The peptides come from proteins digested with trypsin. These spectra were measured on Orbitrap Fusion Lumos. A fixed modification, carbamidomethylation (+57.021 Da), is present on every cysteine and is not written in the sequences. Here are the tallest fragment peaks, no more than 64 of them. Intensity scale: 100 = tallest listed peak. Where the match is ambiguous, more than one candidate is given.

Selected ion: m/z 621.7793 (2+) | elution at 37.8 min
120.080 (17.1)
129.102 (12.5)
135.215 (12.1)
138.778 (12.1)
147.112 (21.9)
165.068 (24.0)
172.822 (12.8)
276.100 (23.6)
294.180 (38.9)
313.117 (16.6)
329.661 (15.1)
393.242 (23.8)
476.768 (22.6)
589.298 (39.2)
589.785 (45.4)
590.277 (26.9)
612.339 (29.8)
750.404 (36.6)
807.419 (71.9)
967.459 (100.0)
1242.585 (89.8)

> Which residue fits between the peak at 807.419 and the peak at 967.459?
Observed 160.040, residue mass 160.031, matched to cysteine (C) with carbamidomethylation.

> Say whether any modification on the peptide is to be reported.
Yes, the peptide is modified: oxidation on M1.

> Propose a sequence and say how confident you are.
M[+15.9949]QCGDLEVFK
P(correct): 99%
Runners-up: none

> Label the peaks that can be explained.
immonium F = 120.080, y1-H2O = 129.102, y1 = 147.112, b2 = 276.100, y2 = 294.180, y3 = 393.242, y6 = 750.404, y7 = 807.419, y8 = 967.459

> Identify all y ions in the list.
y1, y2, y3, y6, y7 and y8.

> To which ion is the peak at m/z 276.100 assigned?
m/z: 276.100 | Ion: b2 | Description: the first 2 residues (MQ), charge 1+

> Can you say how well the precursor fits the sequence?
Referenced to the computed m/z of 621.7783, the error is +1.6 ppm.

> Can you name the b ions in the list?
b2.